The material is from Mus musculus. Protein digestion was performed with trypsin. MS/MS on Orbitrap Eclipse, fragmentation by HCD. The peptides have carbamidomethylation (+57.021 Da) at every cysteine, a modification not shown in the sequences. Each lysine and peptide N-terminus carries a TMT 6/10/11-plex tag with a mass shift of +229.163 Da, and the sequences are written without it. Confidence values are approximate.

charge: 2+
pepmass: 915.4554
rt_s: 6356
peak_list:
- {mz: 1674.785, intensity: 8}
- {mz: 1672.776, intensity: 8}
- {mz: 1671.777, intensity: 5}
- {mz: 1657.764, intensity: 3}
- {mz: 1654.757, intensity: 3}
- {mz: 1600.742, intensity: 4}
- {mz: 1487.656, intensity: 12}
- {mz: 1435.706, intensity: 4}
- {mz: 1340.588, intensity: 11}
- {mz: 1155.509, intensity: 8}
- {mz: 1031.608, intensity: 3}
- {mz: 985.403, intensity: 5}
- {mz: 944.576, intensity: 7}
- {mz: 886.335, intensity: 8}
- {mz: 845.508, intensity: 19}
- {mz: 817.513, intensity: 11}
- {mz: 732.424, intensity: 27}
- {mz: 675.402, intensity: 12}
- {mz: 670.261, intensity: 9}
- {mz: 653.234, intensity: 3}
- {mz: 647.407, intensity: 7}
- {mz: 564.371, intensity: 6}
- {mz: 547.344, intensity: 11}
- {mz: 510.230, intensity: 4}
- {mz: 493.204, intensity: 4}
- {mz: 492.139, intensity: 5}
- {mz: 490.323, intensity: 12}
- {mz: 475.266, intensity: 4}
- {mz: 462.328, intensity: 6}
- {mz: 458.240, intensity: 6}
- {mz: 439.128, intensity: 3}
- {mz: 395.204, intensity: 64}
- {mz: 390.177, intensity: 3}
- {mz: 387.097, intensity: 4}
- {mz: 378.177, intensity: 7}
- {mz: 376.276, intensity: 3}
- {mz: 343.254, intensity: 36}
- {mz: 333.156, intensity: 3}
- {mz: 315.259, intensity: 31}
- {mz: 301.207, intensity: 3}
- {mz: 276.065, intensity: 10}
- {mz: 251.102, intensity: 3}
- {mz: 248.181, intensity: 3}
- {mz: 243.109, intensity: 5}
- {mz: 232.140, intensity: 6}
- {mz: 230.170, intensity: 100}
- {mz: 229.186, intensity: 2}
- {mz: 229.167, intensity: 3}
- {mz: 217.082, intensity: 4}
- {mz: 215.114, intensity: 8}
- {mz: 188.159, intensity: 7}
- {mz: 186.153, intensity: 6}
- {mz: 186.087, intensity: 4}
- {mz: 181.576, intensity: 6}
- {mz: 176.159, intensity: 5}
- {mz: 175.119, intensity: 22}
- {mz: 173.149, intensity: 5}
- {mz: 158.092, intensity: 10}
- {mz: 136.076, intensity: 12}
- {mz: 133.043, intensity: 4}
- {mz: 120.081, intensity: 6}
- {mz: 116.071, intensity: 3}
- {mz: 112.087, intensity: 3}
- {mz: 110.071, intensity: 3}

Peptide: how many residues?
A total of 14 residues.

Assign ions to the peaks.
230.17 tag ion, 395.20 y3+, 343.25 b1+, 315.26 a1+, 732.42 b5+, 175.12 y1+, 845.51 b6+, 1487.66 y13+, 490.32 b2+, 675.40 b4+, 136.08 Y immonium, 817.51 a6+, 1340.59 y12+, 547.34 b3+, 158.09 y1-NH3+, 276.07 internal-CD, 670.26 y5+, 1155.51 y10+, 215.11 y2-NH3+, 886.34 y7+, 647.41 a4+, 378.18 y3-NH3+, 944.58 b7+, 232.14 y2+, 120.08 F immonium, 462.33 a2+, 243.11 internal-GQG, 985.40 y8+, 492.14 internal-SECD, 510.23 y4+, 133.04 C(cam) immonium, 1435.71 b11+, 217.08 internal-SE, 186.09 internal-GQ, 493.20 y8++, 390.18 internal-FGQG, 333.16 internal-FGQ, 1031.61 b8+, 439.13 internal-CDY, 653.23 y5-NH3+, 112.09 R-NH3 immonium

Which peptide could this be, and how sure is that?
- LFGQGLVSECDYGR, 0.99